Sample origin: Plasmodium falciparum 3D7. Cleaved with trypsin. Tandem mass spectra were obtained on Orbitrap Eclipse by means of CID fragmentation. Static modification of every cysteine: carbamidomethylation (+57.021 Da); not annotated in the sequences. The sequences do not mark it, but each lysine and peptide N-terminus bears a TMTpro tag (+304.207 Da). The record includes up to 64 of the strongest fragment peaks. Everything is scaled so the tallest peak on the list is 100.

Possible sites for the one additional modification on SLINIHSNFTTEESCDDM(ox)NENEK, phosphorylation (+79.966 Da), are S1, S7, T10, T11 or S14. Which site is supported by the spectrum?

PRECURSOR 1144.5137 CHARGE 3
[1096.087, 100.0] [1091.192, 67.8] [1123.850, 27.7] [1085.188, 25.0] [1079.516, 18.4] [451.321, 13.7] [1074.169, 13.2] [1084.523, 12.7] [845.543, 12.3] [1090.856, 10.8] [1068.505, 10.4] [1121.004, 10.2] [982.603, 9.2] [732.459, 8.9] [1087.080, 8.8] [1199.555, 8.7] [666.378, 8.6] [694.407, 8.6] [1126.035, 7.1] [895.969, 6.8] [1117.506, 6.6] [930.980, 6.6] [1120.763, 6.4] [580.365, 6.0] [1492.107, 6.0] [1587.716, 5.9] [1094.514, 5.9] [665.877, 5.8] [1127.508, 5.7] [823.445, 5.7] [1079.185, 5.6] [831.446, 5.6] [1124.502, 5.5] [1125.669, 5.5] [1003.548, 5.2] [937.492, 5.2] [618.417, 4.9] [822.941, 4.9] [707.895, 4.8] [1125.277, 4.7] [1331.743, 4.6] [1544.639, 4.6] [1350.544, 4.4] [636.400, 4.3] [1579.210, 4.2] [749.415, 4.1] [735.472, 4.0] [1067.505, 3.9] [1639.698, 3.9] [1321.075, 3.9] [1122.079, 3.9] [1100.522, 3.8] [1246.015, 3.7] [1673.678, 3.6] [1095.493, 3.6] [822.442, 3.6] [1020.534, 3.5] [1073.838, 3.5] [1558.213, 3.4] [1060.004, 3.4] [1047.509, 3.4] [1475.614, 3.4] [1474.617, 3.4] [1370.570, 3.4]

Agreement with b12^2 at 831.446 and b13^2 at 895.969 is found for S14 but not for T11. There is a fit between b12^2 at 831.446 and b13^2 at 895.969 and S14, and none between b12^2 at 831.446 and b13^2 at 895.969 and T10. On the basis of b9^2 at 665.877, b12^2 at 831.446 and b13^2 at 895.969, the site that fits is S14, not S7. The site turns out to be S14: SLINIHSNFTTEES(ph)CDDM(ox)NENEK.

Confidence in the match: 90%
Marked peaks: 451.321 -> y1 +K | 580.365 -> y2 +E | 694.407 -> y3 +N | 823.445 -> y4 +E | 937.492 -> y5 +N | 1084.523 -> y6 +M(ox) | 1199.555 -> y7 +D | 1474.617 -> y9 +CD | 1350.544 -> y19^2 | 618.417 -> b3 +SLI | 732.459 -> b4 +N | 845.543 -> b5 +I | 982.603 -> b6 +H | 665.877 -> b9^2 +SNF | 831.446 -> b12^2 +TTE | 895.969 -> b13^2 +E | 1020.534 -> y6-64 | 1067.505 -> y6-17 | 822.442 -> b12-18^2 | 666.378 -> b9^2 iso1 | 822.941 -> b12-18^2 iso1 | 1475.614 -> y9 iso1